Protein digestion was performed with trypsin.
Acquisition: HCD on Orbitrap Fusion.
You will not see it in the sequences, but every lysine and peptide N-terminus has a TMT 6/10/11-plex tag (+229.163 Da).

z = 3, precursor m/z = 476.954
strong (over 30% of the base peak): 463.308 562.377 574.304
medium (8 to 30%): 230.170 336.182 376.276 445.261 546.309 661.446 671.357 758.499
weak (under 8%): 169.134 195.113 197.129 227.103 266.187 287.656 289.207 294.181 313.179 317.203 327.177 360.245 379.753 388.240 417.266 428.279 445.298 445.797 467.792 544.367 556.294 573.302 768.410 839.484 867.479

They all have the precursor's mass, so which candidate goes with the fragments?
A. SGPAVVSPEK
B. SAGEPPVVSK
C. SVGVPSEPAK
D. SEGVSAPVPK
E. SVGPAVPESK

Pick B, SAGEPPVVSK. How many b and y ions does each candidate match? 2 for A, 14 for B, 3 for C, 2 for D and 3 for E.

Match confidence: secure, 99%
Annotated peaks:
| m/z | ion |
|---|---|
| 376.28 | y1 |
| 463.31 | y2 |
| 562.38 | y3 |
| 661.45 | y4 |
| 758.50 | y5 |
| 379.75 | y5^2+ |
| 428.28 | y6^2+ |
| 317.20 | b1 |
| 388.24 | b2 |
| 445.26 | b3 |
| 574.30 | b4 |
| 671.36 | b5 |
| 768.41 | b6 |
| 867.48 | b7 |
| 445.30 | y2-H2O |
| 544.37 | y3-H2O |
| 556.29 | b4-H2O |
| 289.21 | a1 |
| 360.25 | a2 |
| 417.27 | a3 |
| 546.31 | a4 |
| 839.48 | a7 |
| 169.13 | int PV-CO |
| 195.11 | int PP |
| 197.13 | int PV |
| 227.10 | int EP |
| 294.18 | int PPV |
| 230.17 | cleaved tag |